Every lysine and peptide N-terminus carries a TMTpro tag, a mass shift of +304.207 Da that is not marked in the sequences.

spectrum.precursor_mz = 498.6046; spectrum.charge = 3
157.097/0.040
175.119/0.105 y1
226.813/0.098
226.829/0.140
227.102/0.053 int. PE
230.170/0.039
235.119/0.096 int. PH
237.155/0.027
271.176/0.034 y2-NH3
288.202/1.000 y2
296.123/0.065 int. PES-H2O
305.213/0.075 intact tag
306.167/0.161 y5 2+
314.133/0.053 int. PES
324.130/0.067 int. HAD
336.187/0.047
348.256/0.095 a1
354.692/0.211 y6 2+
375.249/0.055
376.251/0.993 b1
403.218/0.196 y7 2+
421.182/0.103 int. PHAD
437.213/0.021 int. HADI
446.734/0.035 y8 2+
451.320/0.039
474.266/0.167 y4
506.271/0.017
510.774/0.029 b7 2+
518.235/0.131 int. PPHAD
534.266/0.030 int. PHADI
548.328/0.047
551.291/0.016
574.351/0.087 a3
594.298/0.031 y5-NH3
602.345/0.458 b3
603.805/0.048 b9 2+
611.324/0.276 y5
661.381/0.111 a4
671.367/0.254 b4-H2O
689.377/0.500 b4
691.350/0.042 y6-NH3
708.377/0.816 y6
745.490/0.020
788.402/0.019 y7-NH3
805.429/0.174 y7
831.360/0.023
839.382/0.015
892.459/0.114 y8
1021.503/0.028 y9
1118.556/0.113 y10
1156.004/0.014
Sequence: APESPPHADIR
Assignment confidence: 99%
PTMs: only the fixed ones
Intensity explained: 91%

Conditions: Digested with trypsin. The peptides were measured on Orbitrap Fusion Lumos.